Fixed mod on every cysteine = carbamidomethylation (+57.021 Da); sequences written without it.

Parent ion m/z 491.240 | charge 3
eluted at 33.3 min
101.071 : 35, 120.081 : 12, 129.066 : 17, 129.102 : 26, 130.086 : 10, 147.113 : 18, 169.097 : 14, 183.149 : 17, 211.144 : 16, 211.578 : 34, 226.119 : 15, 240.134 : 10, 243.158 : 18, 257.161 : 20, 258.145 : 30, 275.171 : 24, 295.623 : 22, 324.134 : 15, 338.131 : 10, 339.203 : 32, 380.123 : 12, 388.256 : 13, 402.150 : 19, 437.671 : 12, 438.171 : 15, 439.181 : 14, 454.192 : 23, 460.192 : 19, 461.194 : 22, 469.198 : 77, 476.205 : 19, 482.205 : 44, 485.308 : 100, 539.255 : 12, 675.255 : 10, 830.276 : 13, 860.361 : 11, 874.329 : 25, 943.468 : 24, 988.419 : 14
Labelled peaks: 147.113 [y1 +K] | 275.171 [y2 +Q] | 388.256 [y3 +L] | 485.308 [y4 +P] | 243.158 [y4++] | 129.066 [b2 +AG] | 226.119 [b3 +P] | 874.329 [b9] | 129.102 [y1-H2O] | 130.086 [y1-NH3] | 257.161 [y2-H2O] | 258.145 [y2-NH3] | 101.071 [a2] | 339.203 [PLQ internal]
Candidate: AGPAVPQEAIPLQK and an iron(III) ion in place of three protons (+52.911 Da), position not fixed by the fragments
Probability correct: 90%
Also possible: none
Precursor neutral mass: 1470.698 Da

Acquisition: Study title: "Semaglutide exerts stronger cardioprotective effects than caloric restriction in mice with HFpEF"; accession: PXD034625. Sample: Mus musculus. Recorded for this sample: material: blood plasma. Proteins were proteolysed with trypsin. Peptide fragmentation: HCD.